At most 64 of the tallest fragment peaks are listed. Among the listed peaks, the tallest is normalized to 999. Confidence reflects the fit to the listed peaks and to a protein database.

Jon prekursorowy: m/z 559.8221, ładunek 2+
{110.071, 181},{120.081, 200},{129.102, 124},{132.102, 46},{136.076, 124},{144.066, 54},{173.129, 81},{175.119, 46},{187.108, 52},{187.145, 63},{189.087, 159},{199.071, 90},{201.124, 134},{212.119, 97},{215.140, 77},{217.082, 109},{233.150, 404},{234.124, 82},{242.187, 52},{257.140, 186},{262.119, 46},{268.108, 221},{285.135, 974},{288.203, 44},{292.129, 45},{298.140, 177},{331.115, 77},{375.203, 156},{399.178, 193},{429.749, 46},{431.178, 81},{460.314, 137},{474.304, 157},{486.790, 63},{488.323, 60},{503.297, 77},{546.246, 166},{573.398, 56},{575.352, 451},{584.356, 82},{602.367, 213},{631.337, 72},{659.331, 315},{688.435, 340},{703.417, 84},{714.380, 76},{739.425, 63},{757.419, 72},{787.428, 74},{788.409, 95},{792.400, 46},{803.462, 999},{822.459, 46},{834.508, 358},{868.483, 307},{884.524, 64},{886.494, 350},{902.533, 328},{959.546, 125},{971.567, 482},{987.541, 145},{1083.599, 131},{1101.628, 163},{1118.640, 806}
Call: FHNFIKVTL (confidence 0.99)
Modified residues: none | Monoisotopic mass: 1117.6284 Da | Error: +1.1 ppm | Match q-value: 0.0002 | From protein: Mitogen-activated protein kinase kinase kinase kinase 1 (MAP4K1, Q92918) | Position in protein: 247-255 | Organism: Homo sapiens | Observed mass: 1117.630 Da
Fragment assignments:
ion	m/z
b(2)	285.135
parent	1118.640
y(8)	971.567
y(2)	233.150
y(7)	834.508
b(7)	886.494
b(5)	659.331
b(7)-H2O	868.483
F immonium	120.081
b(3)	399.178
a(2)	257.140
H immonium	110.071
b(4)	546.246
internal NFI	375.203
b(8)	987.541
y(4)	460.314
internal VT	201.124
a(8)	959.546
internal NF-CO	234.124
internal VT-CO	173.129
internal NFIK	503.297
y(2)-H2O	215.140
b(6)	787.428
a(5)	631.337
internal FIKV	488.323
y(5)	573.398
internal IK	242.187
y(1)	132.102
internal NF	262.119
Probable second peptide in the scan: DTVDLTSVLR (2+), giving y(1) 175.119, b(2) 217.082, y(2) 288.203, b(4) 431.178, y(4) 474.304, y(5) 575.352, y(6) 688.435, y(7) 803.462, y(8) 902.533

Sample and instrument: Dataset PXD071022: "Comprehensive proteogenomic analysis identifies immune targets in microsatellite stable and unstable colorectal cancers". Sampled organism(s): Homo sapiens. Sample details: material: primary tumor tissue (colon); clinical group: colorectal adenocarcinoma; extract: HLA class I peptides (W6/32 immunoprecipitation). Prep note: protease digestion skipped. The data come from Orbitrap Ascend.